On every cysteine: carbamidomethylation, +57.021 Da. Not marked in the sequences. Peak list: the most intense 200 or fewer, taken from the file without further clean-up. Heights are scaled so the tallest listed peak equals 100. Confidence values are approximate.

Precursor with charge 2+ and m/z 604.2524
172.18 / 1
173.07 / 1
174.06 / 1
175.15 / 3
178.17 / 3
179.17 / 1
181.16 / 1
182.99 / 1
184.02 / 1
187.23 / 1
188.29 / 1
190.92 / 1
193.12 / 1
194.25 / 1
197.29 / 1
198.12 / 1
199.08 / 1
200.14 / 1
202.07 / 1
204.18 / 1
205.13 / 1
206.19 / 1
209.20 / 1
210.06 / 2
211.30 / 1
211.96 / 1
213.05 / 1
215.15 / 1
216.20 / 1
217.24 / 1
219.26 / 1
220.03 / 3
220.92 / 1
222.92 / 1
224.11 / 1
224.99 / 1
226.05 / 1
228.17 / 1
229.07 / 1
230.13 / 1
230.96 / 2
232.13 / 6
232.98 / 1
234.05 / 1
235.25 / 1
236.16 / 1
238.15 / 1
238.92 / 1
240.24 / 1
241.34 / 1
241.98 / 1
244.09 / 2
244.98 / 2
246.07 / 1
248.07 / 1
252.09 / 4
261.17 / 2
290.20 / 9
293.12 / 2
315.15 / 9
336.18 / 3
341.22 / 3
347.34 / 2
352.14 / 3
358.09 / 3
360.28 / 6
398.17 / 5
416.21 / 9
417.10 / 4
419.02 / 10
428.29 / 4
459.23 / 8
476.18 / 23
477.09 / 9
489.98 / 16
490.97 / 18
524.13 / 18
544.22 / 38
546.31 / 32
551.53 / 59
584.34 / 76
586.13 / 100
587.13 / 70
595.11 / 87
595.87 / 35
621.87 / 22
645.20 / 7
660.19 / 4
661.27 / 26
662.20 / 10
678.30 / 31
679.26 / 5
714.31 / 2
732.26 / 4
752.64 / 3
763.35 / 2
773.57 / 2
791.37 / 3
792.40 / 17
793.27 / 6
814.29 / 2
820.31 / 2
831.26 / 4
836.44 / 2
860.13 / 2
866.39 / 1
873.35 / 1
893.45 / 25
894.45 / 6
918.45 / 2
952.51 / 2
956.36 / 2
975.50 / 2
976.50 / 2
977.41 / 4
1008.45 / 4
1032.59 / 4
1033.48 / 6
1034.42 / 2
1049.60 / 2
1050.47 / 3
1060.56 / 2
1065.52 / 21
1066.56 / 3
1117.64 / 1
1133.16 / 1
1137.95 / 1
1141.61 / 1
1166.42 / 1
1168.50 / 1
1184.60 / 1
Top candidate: AAGDTNN(deam)SWDR - 98%
Mods: deamidation on N7
Molecular formula: C48H70N16O21
Mass error: +0.1 ppm
Explained intensity: 38%
Bond coverage: 9 of 10
Protein match: Hydroxyacylglutathione hydrolase, cytoplasmic isozyme (GLO2, Q05584)
Position in protein: 250-260
Measured neutral mass: 1206.490 Da
Order taken from the database: none
Assignments: y1 = 175.15, y2 = 290.20, y3 = 476.18, y5 = 678.30, y6 = 792.40, y7 = 893.45, y8 = 1008.45, y9 = 1065.52, b4 = 315.15, b5 = 416.21, b7 = 645.20, b8 = 732.26, b9 = 918.45, b10 = 1033.48, y3-NH3 = 459.23, y4-NH3 = 546.31, y5-NH3 = 661.27, b5-H2O = 398.17, b8-H2O = 714.31, p-H2O 2+ = 595.11, y3 iso1 = 477.09, y5-NH3 iso1 = 662.20, y5 iso1 = 679.26, y6 iso1 = 793.27, y7 iso1 = 894.45, b10 iso1 = 1034.42, y9 iso1 = 1066.56

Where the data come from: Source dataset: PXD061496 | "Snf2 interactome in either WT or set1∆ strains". The specimen is from Saccharomyces cerevisiae. The study asks whether the histone H3K4 methyltransferase complex SET1C/COMPASS interacts with and methylates the SWI/SNF remodeler subunit Snf2 in vivo. GFP-tagged Snf2 was affinity-purified with GFP nanobodies from wild-type and set1 deletion yeast strains (three biological replicates each, plus untagged controls), and co-purifying proteins and modifications were identified by LC-MS/MS. Recorded for this sample: material: Snf2-GFP affinity purification; extract: GFP nanobody pull-down, in-gel trypsin digest. The digestion used trypsin. Spectra were acquired on Orbitrap Fusion. Fragment masses are of low resolution, good to about 0.5 m/z.